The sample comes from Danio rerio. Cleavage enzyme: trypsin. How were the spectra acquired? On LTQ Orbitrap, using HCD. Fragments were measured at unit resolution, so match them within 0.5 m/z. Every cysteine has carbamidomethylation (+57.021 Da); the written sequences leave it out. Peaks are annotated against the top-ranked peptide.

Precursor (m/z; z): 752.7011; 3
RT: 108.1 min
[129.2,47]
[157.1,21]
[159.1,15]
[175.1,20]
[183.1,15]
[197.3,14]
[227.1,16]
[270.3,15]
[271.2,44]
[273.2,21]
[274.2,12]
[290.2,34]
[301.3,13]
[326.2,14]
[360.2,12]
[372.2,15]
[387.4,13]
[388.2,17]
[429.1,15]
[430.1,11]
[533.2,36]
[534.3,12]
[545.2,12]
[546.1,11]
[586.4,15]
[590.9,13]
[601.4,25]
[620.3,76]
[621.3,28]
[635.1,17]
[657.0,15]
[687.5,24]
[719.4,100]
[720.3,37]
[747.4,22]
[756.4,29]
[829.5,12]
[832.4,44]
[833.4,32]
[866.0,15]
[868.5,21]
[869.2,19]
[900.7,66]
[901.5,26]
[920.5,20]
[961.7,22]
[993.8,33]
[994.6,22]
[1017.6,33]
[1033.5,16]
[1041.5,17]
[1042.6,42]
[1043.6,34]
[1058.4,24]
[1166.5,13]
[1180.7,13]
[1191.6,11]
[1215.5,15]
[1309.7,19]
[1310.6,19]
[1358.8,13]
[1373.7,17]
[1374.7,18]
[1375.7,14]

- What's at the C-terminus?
  Arginine (R)

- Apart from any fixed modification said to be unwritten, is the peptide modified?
  Yes, report oxidation on M11.

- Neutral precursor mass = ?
  2255.081 Da, obtained as 3 × (m/z − 1.00728).

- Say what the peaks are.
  {"175.1": "y1", "290.2": "y2", "533.2": "y5", "620.3": "y6", "719.4": "y7", "360.2": "y7++", "832.4": "y8", "1042.6": "y10", "1373.7": "y13", "687.5": "y13++", "829.5": "y15++", "900.7": "y17++", "993.8": "y18++", "157.1": "b2", "271.2": "b3", "273.2": "y2-NH3", "388.2": "y3-NH3", "586.4": "y11-H2O++", "129.2": "a2", "1041.5": "b20++ or y19-H2O++", "159.1": "imm(W)", "621.3": "y6 M+1", "720.3": "y7 M+1", "1043.6": "y10 M+1", "1374.7": "y13 M+1"}

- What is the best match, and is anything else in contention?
  GVNWAAFHPSM[Oxidation]PLIVSGADDR
Chance of being right: 99%
Other candidates: -